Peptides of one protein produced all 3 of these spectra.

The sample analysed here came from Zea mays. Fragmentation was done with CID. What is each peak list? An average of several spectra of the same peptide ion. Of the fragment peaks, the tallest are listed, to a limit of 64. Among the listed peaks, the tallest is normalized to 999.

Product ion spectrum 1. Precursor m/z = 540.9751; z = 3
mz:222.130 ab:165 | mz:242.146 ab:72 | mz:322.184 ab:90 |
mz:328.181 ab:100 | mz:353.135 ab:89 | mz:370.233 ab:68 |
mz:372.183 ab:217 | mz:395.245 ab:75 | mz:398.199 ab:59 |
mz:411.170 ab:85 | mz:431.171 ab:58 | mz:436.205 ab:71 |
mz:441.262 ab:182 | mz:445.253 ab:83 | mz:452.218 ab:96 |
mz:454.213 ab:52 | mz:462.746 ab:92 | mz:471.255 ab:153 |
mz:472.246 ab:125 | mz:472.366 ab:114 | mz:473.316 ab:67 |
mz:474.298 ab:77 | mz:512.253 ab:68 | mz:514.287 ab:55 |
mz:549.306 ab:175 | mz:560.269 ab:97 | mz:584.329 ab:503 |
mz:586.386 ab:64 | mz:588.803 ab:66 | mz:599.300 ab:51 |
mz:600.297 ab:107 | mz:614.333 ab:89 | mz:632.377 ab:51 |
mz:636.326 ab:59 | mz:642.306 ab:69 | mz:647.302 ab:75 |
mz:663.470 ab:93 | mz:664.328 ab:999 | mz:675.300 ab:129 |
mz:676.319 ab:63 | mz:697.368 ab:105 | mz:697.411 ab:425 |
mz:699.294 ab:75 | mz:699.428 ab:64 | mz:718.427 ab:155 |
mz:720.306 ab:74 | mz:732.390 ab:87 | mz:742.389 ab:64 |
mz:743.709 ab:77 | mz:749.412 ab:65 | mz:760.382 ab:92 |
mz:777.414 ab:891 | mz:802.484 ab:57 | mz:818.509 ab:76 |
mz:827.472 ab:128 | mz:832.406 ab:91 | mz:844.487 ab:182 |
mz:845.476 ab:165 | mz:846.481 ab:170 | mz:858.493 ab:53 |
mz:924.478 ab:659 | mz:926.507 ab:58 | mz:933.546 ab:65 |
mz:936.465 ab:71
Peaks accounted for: 322.18 [y2 +FR] | 549.31 [y4 +NI] | 664.33 [y5 +D] | 777.41 [y6 +I] | 924.48 [y7 +F] | 462.75 [y7++] | 372.18 [b3 +KQD] | 471.26 [b4 +V] | 584.33 [b5 +L] | 697.41 [b6 +L] | 844.49 [b7 +F] | 647.30 [y5-NH3] | 760.38 [y6-NH3] | 454.21 [b4-NH3] | 827.47 [b7-NH3] | 328.18 [int DVL] | 441.26 [int DVLL] | 845.48 [b7 isotope] | 846.48 [b7 2nd isotope]
Call: KQDVLLFIDNIFR (0.99)

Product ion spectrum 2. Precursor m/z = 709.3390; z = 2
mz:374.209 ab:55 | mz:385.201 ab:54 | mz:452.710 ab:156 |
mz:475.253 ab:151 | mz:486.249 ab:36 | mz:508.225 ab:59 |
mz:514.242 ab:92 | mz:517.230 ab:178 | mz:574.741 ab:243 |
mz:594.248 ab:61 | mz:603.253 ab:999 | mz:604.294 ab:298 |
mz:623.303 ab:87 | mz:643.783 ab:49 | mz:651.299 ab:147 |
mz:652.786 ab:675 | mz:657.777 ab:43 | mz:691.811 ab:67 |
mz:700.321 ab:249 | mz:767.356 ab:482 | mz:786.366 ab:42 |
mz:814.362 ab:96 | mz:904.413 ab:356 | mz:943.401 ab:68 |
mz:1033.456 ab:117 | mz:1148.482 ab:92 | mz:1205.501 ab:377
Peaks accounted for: 374.21 [y3 +AQR] | 475.25 [y4 +T] | 604.29 [y5 +E] | 767.36 [y6 +Y] | 904.41 [y7 +H] | 452.71 [y7++] | 1033.46 [y8 +E] | 517.23 [y8++] | 1148.48 [y9 +N[Deamidated]] | 574.74 [y9++] | 1205.50 [y10 +G] | 603.25 [y10++] | 652.79 [y11++ +V] | 385.20 [b4] | 514.24 [b5 +E] | 651.30 [b6 +H] | 814.36 [b7 +Y] | 943.40 [b8 +E] | 508.23 [y8-H2O++] | 594.25 [y10-H2O++] | 643.78 [y11-H2O++] | 486.25 [a5] | 623.30 [a6] | 786.37 [a7] | 700.32 [p-H2O++]
Call: IVGN[Deamidated]EHYETAQR (0.99)

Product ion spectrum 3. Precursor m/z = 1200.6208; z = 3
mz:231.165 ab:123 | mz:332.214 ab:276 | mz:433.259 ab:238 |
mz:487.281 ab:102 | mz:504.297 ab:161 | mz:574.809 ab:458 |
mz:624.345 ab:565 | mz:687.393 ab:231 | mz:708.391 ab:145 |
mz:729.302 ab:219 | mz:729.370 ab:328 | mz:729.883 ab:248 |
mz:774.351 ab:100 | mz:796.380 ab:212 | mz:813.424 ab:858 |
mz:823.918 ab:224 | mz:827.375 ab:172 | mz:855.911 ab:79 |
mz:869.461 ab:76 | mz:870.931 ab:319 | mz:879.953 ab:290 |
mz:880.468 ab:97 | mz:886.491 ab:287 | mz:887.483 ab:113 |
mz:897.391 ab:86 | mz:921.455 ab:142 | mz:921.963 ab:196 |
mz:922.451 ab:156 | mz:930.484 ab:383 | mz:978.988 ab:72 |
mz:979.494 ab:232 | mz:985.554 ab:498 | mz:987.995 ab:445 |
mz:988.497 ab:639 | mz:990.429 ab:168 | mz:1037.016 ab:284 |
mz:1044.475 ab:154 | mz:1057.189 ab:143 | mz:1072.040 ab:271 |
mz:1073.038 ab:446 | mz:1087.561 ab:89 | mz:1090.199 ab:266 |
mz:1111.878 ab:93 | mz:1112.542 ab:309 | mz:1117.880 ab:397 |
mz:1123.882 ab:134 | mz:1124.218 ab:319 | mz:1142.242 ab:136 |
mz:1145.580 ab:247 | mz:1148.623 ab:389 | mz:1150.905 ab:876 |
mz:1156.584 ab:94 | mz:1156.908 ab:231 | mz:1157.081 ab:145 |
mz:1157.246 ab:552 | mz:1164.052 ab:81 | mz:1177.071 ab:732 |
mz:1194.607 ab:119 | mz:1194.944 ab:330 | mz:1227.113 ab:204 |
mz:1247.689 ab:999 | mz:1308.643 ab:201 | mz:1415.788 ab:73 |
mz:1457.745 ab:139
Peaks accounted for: 231.17 [y2 +VL] | 332.21 [y3 +T] | 433.26 [y4 +T] | 504.30 [y5 +A] | 869.46 [y8 +HLD] | 1087.56 [y10 +FA] | 1457.75 [y14] | 729.37 [y14++] | 813.42 [y16++ +PA] | 870.93 [y17++ +D] | 921.46 [y18++ +T] | 1177.07 [y23++] | 487.28 [b5] | 687.39 [b7 +SI] | 886.49 [b9 +QA] | 985.55 [b10 +V] | 1148.62 [b11 +Y] | 574.81 [b11++] | 1247.69 [b12 +V] | 624.35 [b12++] | 1415.79 [b14 +PA] | 708.39 [b14++] | 879.95 [b17++ +DDL] | 930.48 [b18++ +T] | 988.00 [b19++ +D] | 1072.04 [b21++ +PA] | 921.96 [b18-NH3++] | 978.99 [b19-H2O++] | 979.49 [b19-NH3++] | 1194.61 [p-H2O+++] | 1194.94 [p-NH3+++] | 729.88 [y14++ isotope] | 880.47 [b17++ isotope] | 887.48 [b9 isotope] | 922.45 [b18-NH3++ isotope] | 988.50 [b19++ isotope]
Call: KGSITSIQAVYVPADDLTDPAPATTFAHLDATTVL (0.99)

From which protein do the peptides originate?
ATP synthase subunit beta, chloroplastic (atpB, P00827).

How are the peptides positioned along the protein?
KQDVLLFIDNIFR (265-277), KGSITSIQAVYVPADDLTDPAPATTFAHLDATTVL (318-352), IVGNEHYETAQR (379-390).

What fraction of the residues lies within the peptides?
The covered part amounts to 60 of 498 residues (12%).